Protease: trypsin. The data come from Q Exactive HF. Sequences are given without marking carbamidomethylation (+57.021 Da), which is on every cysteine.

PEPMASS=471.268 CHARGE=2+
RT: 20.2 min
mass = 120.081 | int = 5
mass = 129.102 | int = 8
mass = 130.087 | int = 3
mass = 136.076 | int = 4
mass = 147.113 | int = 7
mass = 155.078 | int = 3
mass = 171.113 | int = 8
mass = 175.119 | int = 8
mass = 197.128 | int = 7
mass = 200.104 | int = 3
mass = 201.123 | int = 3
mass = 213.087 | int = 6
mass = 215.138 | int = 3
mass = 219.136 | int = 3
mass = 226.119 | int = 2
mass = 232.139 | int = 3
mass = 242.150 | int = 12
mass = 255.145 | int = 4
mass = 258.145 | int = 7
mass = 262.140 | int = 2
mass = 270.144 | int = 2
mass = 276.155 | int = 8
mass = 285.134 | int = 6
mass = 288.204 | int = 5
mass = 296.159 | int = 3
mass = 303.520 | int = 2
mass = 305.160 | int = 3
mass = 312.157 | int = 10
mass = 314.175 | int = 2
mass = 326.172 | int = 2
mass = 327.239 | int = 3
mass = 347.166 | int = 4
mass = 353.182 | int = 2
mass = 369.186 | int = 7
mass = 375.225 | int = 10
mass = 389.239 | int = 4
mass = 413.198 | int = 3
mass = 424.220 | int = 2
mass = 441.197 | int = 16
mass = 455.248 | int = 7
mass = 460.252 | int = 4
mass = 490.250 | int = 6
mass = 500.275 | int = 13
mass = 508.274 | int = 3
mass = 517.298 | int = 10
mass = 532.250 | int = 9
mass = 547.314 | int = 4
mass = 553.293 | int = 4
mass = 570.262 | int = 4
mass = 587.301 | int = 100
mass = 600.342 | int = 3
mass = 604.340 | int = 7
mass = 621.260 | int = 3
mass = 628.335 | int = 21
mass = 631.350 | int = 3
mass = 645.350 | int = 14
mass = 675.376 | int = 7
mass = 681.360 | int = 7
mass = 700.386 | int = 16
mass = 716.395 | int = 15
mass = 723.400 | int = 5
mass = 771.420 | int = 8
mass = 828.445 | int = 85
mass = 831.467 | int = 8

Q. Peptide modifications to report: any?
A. No, there is none to report.

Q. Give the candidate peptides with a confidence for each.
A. IGALPDVEK, 99%

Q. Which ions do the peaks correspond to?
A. {"y1-H2O": 129.10, "y1-NH3": 130.09, "y1": 147.11, "b2": 171.11, "int. PD": 213.09, "b3": 242.15, "y2-H2O": 258.15, "y2": 276.16, "int. PDV": 312.16, "int. LPD": 326.17, "y3": 375.23, "int. PDVE": 441.20, "y4": 490.25, "y5": 587.30, "y6": 700.39, "y7": 771.42, "y8": 828.45}

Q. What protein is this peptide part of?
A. Large ribosomal subunit protein uL4 C-terminal domain-containing protein (CHLRE_09g397697v5, A8J0I0), residues 174 to 182.

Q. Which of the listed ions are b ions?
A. b2 and b3.

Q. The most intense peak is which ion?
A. The ion y5 accounts for m/z 587.301: the last 5 residues (PDVEK), charge 1+.

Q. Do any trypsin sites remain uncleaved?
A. There are none.